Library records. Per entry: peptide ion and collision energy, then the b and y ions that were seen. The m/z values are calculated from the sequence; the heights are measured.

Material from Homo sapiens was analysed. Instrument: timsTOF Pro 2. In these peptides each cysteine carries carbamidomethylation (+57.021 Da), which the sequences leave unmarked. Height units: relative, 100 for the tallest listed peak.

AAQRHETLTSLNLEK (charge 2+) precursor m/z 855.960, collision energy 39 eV
564.300  51 b5; 616.366  100 y5; 693.343  88 b6; 703.398  77 y6; 907.474  80 b8; 917.530  98 y8; 1008.522  49 b9; 1147.620  67 y10;
1208.638  57 b11

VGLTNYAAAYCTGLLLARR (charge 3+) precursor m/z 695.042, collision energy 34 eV
270.181  8 b3; 682.877  98 y12++; 718.396  100 y13++; 799.927  97 y14++; 856.949  97 y15++; 907.473  96 y16++; 992.525  66 y18++; 1059.609  8 y9

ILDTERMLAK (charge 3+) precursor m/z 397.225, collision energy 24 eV
342.202  62 b3; 482.250  68 y8++; 538.792  100 y9++; 618.376  40 y5; 728.394  53 b6; 747.418  31 y6; 848.466  24 y7; 859.434  24 b7;
963.493  11 y8

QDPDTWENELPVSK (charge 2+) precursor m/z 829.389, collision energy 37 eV
244.093  75 b2; 430.266  91 y4; 543.350  43 y5; 557.220  65 b5; 786.436  29 y7; 872.342  39 b7; 915.478  100 y8; 1101.557  54 y9;
1115.428  64 b9; 1202.605  67 y10; 1228.512  29 b10; 1414.685  78 y12; 1424.633  19 b12